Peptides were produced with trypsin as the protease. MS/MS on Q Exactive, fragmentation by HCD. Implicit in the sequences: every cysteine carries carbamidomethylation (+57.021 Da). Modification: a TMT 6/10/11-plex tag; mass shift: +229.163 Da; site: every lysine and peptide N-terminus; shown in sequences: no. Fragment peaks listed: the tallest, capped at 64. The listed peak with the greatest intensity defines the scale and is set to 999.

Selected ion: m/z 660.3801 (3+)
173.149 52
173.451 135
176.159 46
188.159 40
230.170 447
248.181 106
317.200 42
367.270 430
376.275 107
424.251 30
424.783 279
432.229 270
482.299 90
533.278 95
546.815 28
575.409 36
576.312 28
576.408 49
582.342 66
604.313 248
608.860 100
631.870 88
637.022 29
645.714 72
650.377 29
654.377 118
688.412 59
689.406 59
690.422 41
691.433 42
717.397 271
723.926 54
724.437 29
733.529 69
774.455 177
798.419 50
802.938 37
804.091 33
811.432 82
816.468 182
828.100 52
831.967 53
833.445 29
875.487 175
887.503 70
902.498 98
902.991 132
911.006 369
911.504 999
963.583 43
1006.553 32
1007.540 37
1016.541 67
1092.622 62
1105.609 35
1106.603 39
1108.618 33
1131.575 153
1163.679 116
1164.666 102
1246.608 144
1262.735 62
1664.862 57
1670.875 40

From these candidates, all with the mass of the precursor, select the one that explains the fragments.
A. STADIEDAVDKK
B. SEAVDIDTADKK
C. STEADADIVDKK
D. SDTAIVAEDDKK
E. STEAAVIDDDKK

D, SDTAIVAEDDKK. Matched b and y ions: 13 for A, 8 for B, 8 for C, 26 for D and 11 for E.

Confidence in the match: very strong, 99%
Labelled peaks: intact tag 230.170; y2++ 367.270; y3++ 424.783; b5+ 717.397; b2+ 432.229; b4+ 604.313; b6+ 816.468; y10++ 774.455; b9+ 1131.575; b10+ 1246.608; precursor-H2O+++ 654.377; y6+ 1163.679; y1+ 376.275; b3+ 533.278; y4++ 482.299; y7++ 631.870; b7+ 887.503; y2+ 733.529; b8+ 1016.541; y6++ 582.342; y5+ 1092.622; y7+ 1262.735; y8++ 688.412; a5+ 689.406; y9++ 723.926; y11++ 831.967; y4+ 963.583; b1+ 317.200; y5++ 546.815